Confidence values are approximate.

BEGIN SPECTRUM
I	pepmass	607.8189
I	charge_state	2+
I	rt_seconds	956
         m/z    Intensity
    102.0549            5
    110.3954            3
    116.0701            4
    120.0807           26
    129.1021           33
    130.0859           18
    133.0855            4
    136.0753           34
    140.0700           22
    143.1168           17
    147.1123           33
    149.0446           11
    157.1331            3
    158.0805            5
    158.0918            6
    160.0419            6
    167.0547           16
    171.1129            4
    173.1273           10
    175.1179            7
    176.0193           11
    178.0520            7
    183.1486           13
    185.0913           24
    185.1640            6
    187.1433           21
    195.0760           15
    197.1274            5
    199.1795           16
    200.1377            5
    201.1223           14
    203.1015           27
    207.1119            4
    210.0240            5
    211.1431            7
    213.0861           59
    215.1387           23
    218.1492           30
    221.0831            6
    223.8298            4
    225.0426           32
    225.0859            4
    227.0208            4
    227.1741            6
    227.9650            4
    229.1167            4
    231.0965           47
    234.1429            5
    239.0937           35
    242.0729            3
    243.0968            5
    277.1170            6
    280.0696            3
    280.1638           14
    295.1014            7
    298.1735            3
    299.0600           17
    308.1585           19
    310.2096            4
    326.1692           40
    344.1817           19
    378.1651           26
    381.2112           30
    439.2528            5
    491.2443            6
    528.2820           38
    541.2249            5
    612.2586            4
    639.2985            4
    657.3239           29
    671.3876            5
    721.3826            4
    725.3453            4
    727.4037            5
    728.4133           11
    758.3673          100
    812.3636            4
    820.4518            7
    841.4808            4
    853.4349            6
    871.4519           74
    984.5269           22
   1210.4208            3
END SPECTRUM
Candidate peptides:
1) ETILTEFYAK, very strong, 99%
Modifications: none
Calculated monoisotopic mass: 1213.6231 Da
Precursor error: +0.2 ppm
Share of listed intensity explained: 65%
Taxon: Dictyostelium discoideum
Residues the ladder does not order: E1-T2
Fragment matches: {"102.0549": "a1", "120.0807": "F immonium", "129.1021": "y1-18", "130.0859": "y1-17", "136.0753": "Y immonium", "147.1123": "y1", "187.1433": "internal-TI-28", "197.1274": "internal-TI-18", "199.1795": "internal-IL-28", "200.1377": "y2-18", "201.1223": "y2-17", "203.1015": "a2", "213.0861": "b2-18", "215.1387": "internal-TI", "218.1492": "y2", "227.1741": "internal-IL", "231.0965": "b2", "277.1170": "internal-EF", "326.1692": "b3-18", "344.1817": "b3", "378.1651": "internal-TEF", "381.2112": "y3", "439.2528": "b4-18", "491.2443": "internal-LTEF", "528.2820": "y4", "541.2249": "internal-TEFY", "657.3239": "y5", "758.3673": "y6", "853.4349": "y7-18", "871.4519": "y7", "984.5269": "y8"}

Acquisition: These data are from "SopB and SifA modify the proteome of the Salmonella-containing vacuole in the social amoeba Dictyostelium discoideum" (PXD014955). Species in the dataset: Dictyostelium discoideum and Salmonella enterica subsp. enterica serovar Typhimurium str. 14028S. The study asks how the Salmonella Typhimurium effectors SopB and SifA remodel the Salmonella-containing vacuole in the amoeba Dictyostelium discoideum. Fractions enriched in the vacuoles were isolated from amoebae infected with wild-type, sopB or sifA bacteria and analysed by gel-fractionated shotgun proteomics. Recorded for this sample: fraction: gel slice 3. enzyme=trypsin. Instrument: Q Exactive; fragmentation: HCD.